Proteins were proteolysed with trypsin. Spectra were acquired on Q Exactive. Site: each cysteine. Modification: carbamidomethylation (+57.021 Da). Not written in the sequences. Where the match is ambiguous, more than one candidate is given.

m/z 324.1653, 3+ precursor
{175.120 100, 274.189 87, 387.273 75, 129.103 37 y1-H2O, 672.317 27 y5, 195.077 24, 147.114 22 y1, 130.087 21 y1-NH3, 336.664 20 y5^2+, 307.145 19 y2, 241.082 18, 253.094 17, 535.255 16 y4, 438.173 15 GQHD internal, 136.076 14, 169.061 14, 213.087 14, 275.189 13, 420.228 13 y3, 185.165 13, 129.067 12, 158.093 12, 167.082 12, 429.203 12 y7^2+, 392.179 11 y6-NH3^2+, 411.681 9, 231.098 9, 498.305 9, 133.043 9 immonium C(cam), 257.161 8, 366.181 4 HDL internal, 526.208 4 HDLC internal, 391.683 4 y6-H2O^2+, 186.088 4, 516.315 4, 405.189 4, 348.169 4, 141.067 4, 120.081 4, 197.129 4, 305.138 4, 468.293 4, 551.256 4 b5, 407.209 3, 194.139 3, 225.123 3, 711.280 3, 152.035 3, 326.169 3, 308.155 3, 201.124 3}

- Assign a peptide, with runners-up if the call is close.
  LGQHDLCK
Estimated probability: 0.99
Also possible: none found